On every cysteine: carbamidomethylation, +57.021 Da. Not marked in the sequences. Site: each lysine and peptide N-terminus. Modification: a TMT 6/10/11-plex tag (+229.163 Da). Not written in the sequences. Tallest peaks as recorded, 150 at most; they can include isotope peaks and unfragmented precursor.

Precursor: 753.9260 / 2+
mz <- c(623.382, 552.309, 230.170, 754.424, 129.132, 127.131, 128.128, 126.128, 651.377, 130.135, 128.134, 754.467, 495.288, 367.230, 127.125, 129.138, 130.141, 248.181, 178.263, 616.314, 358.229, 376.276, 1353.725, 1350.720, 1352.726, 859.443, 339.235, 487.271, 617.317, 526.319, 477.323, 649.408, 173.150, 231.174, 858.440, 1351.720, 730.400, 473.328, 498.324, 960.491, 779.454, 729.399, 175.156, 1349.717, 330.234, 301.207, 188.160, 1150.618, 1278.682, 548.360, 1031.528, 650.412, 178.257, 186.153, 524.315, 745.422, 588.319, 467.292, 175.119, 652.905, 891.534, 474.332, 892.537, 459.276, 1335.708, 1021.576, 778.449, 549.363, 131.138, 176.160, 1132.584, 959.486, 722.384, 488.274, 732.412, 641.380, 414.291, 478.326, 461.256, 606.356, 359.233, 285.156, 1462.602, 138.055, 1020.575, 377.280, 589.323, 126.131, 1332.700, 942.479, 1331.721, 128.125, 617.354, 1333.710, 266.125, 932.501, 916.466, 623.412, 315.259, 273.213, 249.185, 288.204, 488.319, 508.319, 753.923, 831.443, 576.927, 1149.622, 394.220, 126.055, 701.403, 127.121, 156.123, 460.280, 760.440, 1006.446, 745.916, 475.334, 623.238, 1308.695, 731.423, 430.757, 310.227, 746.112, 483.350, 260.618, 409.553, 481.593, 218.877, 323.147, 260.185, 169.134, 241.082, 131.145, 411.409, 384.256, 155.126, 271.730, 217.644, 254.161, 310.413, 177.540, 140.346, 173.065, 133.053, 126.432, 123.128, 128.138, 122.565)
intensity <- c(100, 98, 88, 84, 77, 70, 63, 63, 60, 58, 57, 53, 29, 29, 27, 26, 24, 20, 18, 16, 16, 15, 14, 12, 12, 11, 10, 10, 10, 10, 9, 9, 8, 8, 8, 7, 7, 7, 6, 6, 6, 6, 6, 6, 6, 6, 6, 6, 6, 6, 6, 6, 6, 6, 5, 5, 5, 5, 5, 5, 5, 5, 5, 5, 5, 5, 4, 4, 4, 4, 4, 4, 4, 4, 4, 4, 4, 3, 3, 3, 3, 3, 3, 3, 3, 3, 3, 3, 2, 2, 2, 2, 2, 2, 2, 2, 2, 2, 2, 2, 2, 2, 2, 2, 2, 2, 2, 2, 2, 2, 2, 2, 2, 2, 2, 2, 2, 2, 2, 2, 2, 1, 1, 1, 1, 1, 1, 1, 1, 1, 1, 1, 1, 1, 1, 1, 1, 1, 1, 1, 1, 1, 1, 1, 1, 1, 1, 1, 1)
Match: QEELETATK
Match probability: 99%
Theoretical neutral mass: 1505.8343 Da | Precursor mass error: +2.1 ppm | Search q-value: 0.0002 | Species: Cricetulus griseus
Fragment assignments: 376.276 [y1], 477.323 [y2], 548.360 [y3], 649.408 [y4], 778.449 [y5], 891.534 [y6], 1020.575 [y7], 1149.622 [y8], 358.229 [b1], 487.271 [b2], 616.314 [b3], 729.399 [b4], 858.440 [b5], 959.486 [b6], 760.440 [y5-H2O], 1132.584 [y8-NH3], 330.234 [a1], 459.276 [a2], 588.319 [a3], 701.403 [a4], 753.923 [precursor²⁺], 230.170 [whole tag], 126.128 [reporter ion], 126.131 [reporter ion], 127.121 [reporter ion], 127.125 [reporter ion], 127.131 [reporter ion], 128.125 [reporter ion], 128.128 [reporter ion], 128.134 [reporter ion], 128.138 [reporter ion], 129.132 [reporter ion], 129.138 [reporter ion], 130.135 [reporter ion], 130.141 [reporter ion], 131.138 [reporter ion], 131.145 [reporter ion], 231.174 [whole tag M+1], 359.233 [b1 M+1], 377.280 [y1 M+1], 460.280 [a2 M+1], 478.326 [y2 M+1], 488.274 [b2 M+1], 549.363 [y3 M+1], 589.323 [a3 M+1], 617.317 [b3 M+1], 650.412 [y4 M+1], 892.537 [y6 M+1]

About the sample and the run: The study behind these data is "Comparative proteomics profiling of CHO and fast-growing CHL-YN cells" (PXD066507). The specimen is from Cricetulus griseus. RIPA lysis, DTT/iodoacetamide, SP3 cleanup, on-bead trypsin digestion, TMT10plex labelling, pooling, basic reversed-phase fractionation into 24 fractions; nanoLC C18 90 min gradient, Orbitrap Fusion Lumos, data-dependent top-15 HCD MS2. Recorded for this sample: tmt channels: CHO-K1-IgG cells, CHL-YN-IgG cells, lung tissue (triplicates); fraction: 12. For digestion, trypsin was used. How were the spectra acquired? On Orbitrap Fusion Lumos, using HCD.